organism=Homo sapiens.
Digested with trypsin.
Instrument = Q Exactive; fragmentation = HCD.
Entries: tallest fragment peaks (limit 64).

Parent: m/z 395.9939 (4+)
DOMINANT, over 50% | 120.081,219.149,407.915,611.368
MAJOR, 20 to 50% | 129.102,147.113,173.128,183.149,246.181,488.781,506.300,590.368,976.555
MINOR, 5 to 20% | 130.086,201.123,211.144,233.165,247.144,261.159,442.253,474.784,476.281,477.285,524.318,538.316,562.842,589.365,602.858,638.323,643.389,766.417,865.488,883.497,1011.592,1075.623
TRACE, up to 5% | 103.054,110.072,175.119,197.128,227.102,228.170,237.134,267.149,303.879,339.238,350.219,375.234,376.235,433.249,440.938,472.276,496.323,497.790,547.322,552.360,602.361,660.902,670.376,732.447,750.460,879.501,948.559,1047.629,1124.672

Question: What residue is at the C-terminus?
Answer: Lysine (K).

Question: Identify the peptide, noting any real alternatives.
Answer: LFVPIKGRPTPEVK (99%)

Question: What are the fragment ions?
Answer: 120.081 = F immonium, 129.102 = y(1)-H2O, 130.086 = y(1)-NH3, 147.113 = y(1), 183.149 = PI-CO internal, 197.128 = VP internal, 211.144 = PI internal, 219.149 = FV-CO internal, 227.102 = PE internal, 228.170 = y(2)-H2O, 233.165 = a(2), 246.181 = y(2), 247.144 = FV internal, 261.159 = b(2), 339.238 = PIK internal, 407.915 = y(11)^3, 433.249 = y(8)-H2O^2, 440.938 = y(12)^3, 442.253 = y(8)^2, 472.276 = y(4), 497.790 = y(9)-NH3^2, 506.300 = y(9)^2, 552.360 = PIKGR internal, 562.842 = y(10)^2, 602.361 = y(11)-H2O^2, 602.858 = y(11)-NH3^2, 611.368 = y(11)^2, 660.902 = y(12)^2, 670.376 = y(6), 865.488 = y(8)-H2O, 883.497 = y(8), 1011.592 = y(9), 1124.672 = y(10)

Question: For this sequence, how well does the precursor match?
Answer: Calc. m/z 395.9935, error +0.9 ppm.

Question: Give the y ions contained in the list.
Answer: y1, y2, y4, y6, y8, y9, y10, y11 and y12.